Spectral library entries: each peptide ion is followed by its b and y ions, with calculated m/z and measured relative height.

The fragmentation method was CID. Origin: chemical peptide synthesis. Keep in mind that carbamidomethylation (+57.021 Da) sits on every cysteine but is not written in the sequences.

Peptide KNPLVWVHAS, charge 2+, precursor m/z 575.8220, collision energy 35
1022.5418=37.5(y9) 974.5571=5.2(b8) 908.4988=87.5(y8) 837.4981=34.4(b7) 811.4461=17.7(y7) 738.4297=20.8(b6) 698.3621=25.0(y6) 599.2936=42.7(y5) 552.3504=57.3(b5) 523.3007=75.0(b9^2)
511.7745=44.8(y9^2) 487.7822=100.0(b8^2) 454.7531=17.7(y8^2) 453.2820=14.6(b4) 419.2527=5.2(b7^2) 413.2143=16.7(y4) 406.2267=4.2(y7^2) 369.7185=3.1(b6^2) 340.1979=2.1(b3) 314.1459=17.7(y3)
300.1505=2.1(y5^2) 276.6788=3.1(b5^2) 243.1452=13.5(b2)

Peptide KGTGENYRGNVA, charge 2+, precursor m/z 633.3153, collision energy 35
1137.5283=100.0(y11) 1080.5068=25.0(y10) 1077.5072=2.0(b10) 979.4592=25.0(y9) 963.4643=2.0(b9) 922.4377=9.0(y8) 906.4428=7.0(b8) 793.3951=40.0(y7) 750.3417=4.0(b7) 679.3522=16.0(y6)
588.7914=98.0(b11^2) 587.2784=8.0(b6) 569.2678=10.0(y11^2) 540.7571=6.0(y10^2) 539.2573=44.0(b10^2) 516.2889=18.0(y5) 490.2332=7.0(y9^2) 482.2358=5.0(b9^2) 473.2354=11.0(b5) 453.7250=12.0(b8^2)
344.1928=2.0(b4) 287.1714=2.0(b3) 186.1237=3.0(b2)

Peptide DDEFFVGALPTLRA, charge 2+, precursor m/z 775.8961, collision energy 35
1305.6361=5.0(b12) 1192.5521=3.0(b11) 1191.6885=2.0(y11) 1091.5044=1.0(b10) 1044.6200=10.0(y10) 994.4517=70.0(b9) 897.5516=21.0(y9) 881.3676=25.0(b8) 810.3304=7.0(b7) 798.4832=58.0(y8)
753.3090=37.0(b6) 741.4617=11.0(y7) 731.3723=17.0(b13^2) 718.3826=9.0(y13^2) 670.4246=32.0(y6) 660.8691=4.0(y12^2) 654.2406=15.0(b5) 557.3406=100.0(y5) 507.1722=5.0(b4) 460.2878=2.0(y4)
360.1038=2.0(b3) 246.1561=2.0(y2)

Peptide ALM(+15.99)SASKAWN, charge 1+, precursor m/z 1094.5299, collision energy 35
962.4764=100.0(b9) 910.4088=7.0(y8) 776.3971=57.0(b8) 763.3734=3.0(y7) 705.3600=13.0(b7) 676.3413=3.0(y6) 605.3042=7.0(y5) 577.2650=7.0(b6) 518.2722=7.0(y4) 490.2330=5.0(b5)

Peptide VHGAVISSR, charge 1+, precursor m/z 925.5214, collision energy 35
826.4530=10.0(y8) 751.4097=29.0(b8) 689.3940=30.0(y7) 664.3777=30.0(b7) 632.3726=6.0(y6) 577.3456=100.0(b6) 561.3355=4.0(y5) 464.2616=83.0(b5) 462.2671=5.0(y4) 365.1932=44.0(b4)
349.1830=3.0(y3) 294.1561=14.0(b3)

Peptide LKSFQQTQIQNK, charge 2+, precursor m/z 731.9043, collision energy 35
1316.6957=8.0(b11) 1221.6222=100.0(y10) 1202.6528=28.0(b10) 1134.5902=24.0(y9) 1074.5942=38.0(b9) 987.5218=20.0(y8) 961.5101=21.0(b8) 859.4632=25.0(y7) 833.4516=13.0(b7) 675.3622=31.0(y11^2)
658.8515=6.0(b11^2) 630.3569=13.0(y5) 611.3148=2.0(y10^2) 604.3453=9.0(b5) 601.8300=3.0(b10^2) 567.7988=2.0(y9^2) 502.2984=26.0(y4) 481.2587=2.0(b8^2) 476.2867=6.0(b4) 389.2143=14.0(y3)
329.2183=5.0(b3) 261.1557=13.0(y2) 242.1863=12.0(b2)

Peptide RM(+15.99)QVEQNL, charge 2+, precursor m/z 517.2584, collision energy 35
902.4149=4.2(b7) 788.3719=52.1(b6) 660.3134=41.7(b5) 602.3144=4.2(y5) 531.2708=37.5(b4) 503.2460=18.8(y4) 451.7111=100.0(b7^2) 432.2024=6.2(b3) 394.6896=10.4(b6^2) 374.2034=18.8(y3)
330.6603=2.1(b5^2) 304.1438=4.2(b2) 246.1448=20.8(y2)

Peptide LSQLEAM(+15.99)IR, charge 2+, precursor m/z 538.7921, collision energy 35
963.4928=5.0(y8) 902.4652=11.0(b8) 876.4608=14.0(y7) 789.3811=8.0(b7) 748.4022=77.0(y6) 642.3457=8.0(b6) 635.3181=100.0(y5) 571.3086=24.0(b5) 506.2755=74.0(y4) 482.2500=24.0(y8^2)
442.2660=29.0(b4) 438.7340=61.0(y7^2) 435.2384=22.0(y3) 329.1819=22.0(b3) 288.2030=14.0(y2) 201.1234=4.0(b2) 175.1190=7.0(y1)

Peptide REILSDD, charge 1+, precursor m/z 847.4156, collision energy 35
714.3781=100.0(b6) 599.3511=3.0(b5) 512.3191=2.0(b4) 399.2350=2.0(b3) 286.1510=2.0(b2)

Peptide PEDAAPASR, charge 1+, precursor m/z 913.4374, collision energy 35
739.3257=2.0(b8) 687.3420=33.0(y7) 652.2937=2.0(b7) 572.3151=100.0(y6) 501.2780=4.0(y5) 484.2038=4.0(b5) 430.2408=6.0(y4) 413.1667=11.0(b4) 342.1296=4.0(b3)

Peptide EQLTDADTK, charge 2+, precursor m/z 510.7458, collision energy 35
874.3788=1.0(b8) 773.3312=5.0(b7) 763.3832=50.0(y7) 650.2991=100.0(y6) 587.2672=2.0(b5) 549.2515=85.0(y5) 446.2245=2.0(y8^2) 434.2245=32.0(y4) 382.1953=12.0(y7^2) 371.1925=10.0(b3)
363.1874=23.0(y3) 325.6532=20.0(y6^2) 258.1085=6.0(b2) 248.1605=15.0(y2)

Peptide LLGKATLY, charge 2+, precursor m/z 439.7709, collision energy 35
697.4607=100.0(b7) 584.3766=24.0(b6) 412.2918=3.0(b4) 349.2340=14.0(b7^2) 326.6869=2.0(y6^2) 295.1652=15.0(y2) 227.1754=4.0(b2) 182.0812=50.0(y1)